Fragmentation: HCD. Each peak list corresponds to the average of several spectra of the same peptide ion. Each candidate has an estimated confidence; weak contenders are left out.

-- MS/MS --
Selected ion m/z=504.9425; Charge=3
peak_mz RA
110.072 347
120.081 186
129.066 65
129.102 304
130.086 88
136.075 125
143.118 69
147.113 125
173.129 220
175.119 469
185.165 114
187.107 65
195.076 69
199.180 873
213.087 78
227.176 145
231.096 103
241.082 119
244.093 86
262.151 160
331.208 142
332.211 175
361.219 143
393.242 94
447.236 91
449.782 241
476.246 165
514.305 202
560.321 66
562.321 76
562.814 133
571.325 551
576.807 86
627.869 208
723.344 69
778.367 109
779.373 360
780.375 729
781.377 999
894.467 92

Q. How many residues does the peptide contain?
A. Peptide length = 12 residues.

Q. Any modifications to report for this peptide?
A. Nope.

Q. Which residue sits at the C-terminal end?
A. Arginine (R).

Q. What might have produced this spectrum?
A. EEINELNRVIQR
How sure: very strong

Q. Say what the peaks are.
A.
175.119: y1
393.242: y6++
449.782: y7++
514.305: y8++
571.325: y9++
627.869: y10++
562.321: y9-H2O++
562.814: y9-NH3++
241.082: b2-H2O
231.096: a2

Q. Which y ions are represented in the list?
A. y1, y6, y7, y8, y9 and y10.

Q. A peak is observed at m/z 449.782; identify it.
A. m/z 449.782 is labelled y7++, which refers to the last 7 residues (LNRVIQR), charge 2+.